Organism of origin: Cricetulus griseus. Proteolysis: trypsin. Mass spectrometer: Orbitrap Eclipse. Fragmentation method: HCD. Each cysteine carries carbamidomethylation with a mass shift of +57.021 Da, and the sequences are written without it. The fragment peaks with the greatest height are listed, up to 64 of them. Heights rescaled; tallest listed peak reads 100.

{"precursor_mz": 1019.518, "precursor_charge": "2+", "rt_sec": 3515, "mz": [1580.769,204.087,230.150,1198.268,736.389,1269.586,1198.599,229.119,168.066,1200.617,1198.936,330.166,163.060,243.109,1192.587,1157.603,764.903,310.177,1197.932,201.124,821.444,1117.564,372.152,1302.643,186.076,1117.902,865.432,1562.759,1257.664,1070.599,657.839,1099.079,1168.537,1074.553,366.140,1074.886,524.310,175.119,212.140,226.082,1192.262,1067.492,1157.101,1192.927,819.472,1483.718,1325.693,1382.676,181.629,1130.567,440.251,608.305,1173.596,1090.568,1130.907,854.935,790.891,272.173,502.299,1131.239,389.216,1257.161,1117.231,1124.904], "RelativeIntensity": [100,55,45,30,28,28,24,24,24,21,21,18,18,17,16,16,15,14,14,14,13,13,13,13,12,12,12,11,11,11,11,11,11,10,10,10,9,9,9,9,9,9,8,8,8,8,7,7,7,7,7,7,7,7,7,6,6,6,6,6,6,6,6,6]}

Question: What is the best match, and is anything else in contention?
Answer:
1) DLTKPTITTSDEPDTLYK (prob. 0.99)

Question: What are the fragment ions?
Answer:
a2 201.124
b2 229.119
y2 310.177
b3 330.166
b4-18 440.251
y4 524.310
y6 736.389
y14^2+ 790.891
y15^2+ 854.935
y7 865.432
y9 1067.492
y10 1168.537
b11 1173.596
y11 1269.586
b12 1302.643
y12 1382.676
y13 1483.718
y14-18 1562.759
y14 1580.769

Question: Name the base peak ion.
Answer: mz=1580.769; ion=y14; description=the last 14 residues (PTITTSDEPDTLYK), charge 1+